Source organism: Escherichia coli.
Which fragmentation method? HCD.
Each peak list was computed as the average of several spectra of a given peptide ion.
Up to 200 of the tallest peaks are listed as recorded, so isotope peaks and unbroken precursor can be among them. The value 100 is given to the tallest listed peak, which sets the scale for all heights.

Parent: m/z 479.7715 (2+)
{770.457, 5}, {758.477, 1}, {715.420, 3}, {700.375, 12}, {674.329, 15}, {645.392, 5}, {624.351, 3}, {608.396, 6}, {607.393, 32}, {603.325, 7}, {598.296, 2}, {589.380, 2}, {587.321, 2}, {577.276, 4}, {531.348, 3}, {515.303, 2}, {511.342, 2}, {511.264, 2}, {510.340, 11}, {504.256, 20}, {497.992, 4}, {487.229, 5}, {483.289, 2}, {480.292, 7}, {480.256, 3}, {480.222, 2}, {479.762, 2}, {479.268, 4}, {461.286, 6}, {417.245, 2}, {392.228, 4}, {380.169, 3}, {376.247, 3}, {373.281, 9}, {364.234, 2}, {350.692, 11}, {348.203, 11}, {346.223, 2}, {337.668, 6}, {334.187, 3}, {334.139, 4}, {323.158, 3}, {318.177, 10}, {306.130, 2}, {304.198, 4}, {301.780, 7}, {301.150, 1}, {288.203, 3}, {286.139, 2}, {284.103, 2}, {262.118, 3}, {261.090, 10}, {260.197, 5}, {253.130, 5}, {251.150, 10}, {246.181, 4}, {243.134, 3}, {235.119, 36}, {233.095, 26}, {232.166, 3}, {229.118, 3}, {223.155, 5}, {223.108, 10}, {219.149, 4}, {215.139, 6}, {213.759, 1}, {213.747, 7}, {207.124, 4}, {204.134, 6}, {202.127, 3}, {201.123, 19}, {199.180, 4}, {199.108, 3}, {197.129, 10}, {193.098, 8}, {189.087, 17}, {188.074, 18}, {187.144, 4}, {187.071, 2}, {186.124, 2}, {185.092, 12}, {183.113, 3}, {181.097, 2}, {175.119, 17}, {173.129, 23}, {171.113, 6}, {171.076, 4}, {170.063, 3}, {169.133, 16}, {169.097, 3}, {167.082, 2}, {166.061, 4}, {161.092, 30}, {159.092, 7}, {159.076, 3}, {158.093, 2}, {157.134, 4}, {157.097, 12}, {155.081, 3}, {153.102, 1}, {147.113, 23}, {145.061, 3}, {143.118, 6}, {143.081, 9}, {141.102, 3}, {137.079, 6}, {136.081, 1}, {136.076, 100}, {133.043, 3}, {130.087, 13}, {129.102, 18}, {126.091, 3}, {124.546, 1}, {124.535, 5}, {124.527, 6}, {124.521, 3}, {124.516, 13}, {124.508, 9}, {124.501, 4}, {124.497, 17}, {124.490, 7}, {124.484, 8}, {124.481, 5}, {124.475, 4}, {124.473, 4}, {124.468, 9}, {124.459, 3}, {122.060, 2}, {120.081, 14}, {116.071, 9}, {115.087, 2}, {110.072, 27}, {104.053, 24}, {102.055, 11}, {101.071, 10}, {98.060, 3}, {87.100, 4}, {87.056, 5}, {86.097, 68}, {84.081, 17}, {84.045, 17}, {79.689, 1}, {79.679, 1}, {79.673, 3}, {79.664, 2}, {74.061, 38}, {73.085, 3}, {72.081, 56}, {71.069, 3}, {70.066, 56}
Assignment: TSYPHLLK
Est. probability: 99%
Modified residues: none | Formula: C45H71N11O12 | Theoretical neutral mass: 957.5284 Da | Intensity explained: 39% | Bond coverage: 6 of 7 | Source protein: ATP phosphoribosyltransferase (hisG, P60757) | Protein positions: 129-136 | Stretches of unproven order: T1-S2
Annotated peaks: 147.113 [y1 +K]; 260.197 [y2 +L]; 373.281 [y3 +L]; 510.340 [y4 +H]; 607.393 [y5 +P]; 304.198 [y5^2]; 770.457 [y6 +Y]; 189.087 [b2 +TS]; 129.102 [y1-H2O]; 130.087 [y1-NH3]; 171.076 [b2-H2O]; 334.139 [b3-H2O]; 74.061 [a1]; 161.092 [a2]; 348.203 [PHL internal]; 364.234 [HLL internal]; 461.286 [PHLL internal]; 511.264 [YPHL internal]; 70.066 [immonium P]; 84.081 [immonium K-NH3]; 86.097 [immonium L/I]; 110.072 [immonium H]; 136.076 [immonium Y]; 71.069 [immonium P+i]; 87.100 [immonium L/I+i]; 137.079 [immonium Y+i]; 511.342 [y4+i]; 608.396 [y5+i]